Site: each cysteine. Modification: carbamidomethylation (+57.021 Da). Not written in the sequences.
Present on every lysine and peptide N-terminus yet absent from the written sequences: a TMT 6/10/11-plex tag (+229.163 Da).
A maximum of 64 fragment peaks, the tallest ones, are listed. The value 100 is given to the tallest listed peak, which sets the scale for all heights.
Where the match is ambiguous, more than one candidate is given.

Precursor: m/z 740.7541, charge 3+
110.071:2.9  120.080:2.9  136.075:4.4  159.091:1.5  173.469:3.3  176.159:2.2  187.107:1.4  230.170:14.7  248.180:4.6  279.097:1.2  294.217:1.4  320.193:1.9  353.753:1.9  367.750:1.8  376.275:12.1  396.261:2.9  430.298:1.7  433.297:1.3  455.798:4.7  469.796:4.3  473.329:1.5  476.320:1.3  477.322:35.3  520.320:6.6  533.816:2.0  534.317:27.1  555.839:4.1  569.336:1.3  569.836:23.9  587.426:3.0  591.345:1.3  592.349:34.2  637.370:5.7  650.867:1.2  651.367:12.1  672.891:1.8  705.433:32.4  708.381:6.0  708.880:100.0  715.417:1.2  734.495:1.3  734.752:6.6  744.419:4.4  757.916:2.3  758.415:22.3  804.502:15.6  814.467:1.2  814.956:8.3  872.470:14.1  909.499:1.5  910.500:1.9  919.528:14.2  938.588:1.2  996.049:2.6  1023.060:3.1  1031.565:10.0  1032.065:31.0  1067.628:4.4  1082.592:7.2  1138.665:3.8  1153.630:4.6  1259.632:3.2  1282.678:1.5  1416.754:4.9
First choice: KFGFEAYDVLDTK
Conf.: 99%
Molecular formula: C96[13C]12H165N18[15N]3O28; Precursor mass error: -1.9 ppm; Matched intensity: 78%; Bonds covered: 12 of 12; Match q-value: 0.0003; Taxon: Chaetomium thermophilum
What each peak is: 376.275 is y1+; 477.322 is y2+; 592.349 is y3+; 705.433 is y4+; 804.502 is y5+; 919.528 is y6+; 1082.592 is y7+; 1153.630 is y8+; 1282.678 is y9+; 587.426 is b1+; 294.217 is b1++; 734.495 is b2+; 367.750 is b2++; 396.261 is b3++; 938.588 is b4+; 469.796 is b4++; 1067.628 is b5+; 534.317 is b5++; 1138.665 is b6+; 569.836 is b6++; 651.367 is b7++; 1416.754 is b8+; 708.880 is b8++; 758.415 is b9++; 814.956 is b10++; 872.470 is b11++; 734.752 is precursor-H2O+++; 279.097 is int. YD; 120.080 is imm. F; 136.075 is imm. Y; 230.170 is whole tag

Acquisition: Organism of origin: Thermochaetoides thermophila. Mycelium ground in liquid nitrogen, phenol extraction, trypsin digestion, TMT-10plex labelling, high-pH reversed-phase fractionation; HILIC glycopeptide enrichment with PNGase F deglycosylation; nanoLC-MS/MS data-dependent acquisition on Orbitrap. The sample: strain: CGMCC 3.17990; material: mycelium; medium: CCM medium; time: 3 days growth; temperature: 30, 50 and 55 °C mixed in one TMT set; fraction: 8. Protease: trypsin. Recorded with HCD fragmentation (instrument: Q Exactive Plus).